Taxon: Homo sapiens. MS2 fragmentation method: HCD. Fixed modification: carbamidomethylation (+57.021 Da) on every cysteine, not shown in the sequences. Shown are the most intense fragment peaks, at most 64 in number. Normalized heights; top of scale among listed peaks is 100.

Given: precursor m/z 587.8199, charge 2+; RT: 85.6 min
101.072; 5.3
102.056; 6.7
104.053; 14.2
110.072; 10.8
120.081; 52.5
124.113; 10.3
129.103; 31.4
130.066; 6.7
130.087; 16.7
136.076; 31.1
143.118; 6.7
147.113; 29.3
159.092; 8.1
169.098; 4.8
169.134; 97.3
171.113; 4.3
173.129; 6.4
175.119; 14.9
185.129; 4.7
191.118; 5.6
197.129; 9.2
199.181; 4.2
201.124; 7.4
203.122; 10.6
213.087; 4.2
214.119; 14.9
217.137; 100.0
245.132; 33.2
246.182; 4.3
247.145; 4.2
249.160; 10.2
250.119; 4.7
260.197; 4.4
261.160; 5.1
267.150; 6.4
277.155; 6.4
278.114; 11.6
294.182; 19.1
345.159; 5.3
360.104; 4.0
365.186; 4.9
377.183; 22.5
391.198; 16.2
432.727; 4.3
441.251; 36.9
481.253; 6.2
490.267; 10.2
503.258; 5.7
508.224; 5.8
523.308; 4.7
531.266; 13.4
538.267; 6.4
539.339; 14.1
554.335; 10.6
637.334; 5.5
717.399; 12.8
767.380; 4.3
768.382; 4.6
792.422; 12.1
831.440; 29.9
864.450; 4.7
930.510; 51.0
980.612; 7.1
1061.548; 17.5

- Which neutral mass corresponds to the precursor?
  1173.625 Da, from (m/z − 1.00728) × 2.

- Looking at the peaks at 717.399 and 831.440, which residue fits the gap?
  The residue mass of asparagine (N) is 114.043, which matches the gap of 114.041.

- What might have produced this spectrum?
  IMVNYIFFK (99%)

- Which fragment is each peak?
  {"147.113": "y1", "294.182": "y2", "441.251": "y3", "554.335": "y4", "717.399": "y5", "831.440": "y6", "930.510": "y7", "1061.548": "y8", "245.132": "b2", "129.103": "y1-H2O", "130.087": "y1-NH3", "277.155": "y2-NH3", "217.137": "a2", "214.119": "internal-VN", "250.119": "internal-NY-CO", "261.160": "internal-IF", "278.114": "internal-NY", "345.159": "internal-MVN", "377.183": "internal-VNY", "391.198": "internal-NYI", "490.267": "internal-VNYI", "508.224": "internal-MVNY", "538.267": "internal-NYIF", "104.053": "Imm-M", "120.081": "Imm-F", "136.076": "Imm-Y"}

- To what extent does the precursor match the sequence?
  The m/z calculates to 587.8201, so the error is -0.3 ppm.

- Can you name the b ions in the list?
  b2.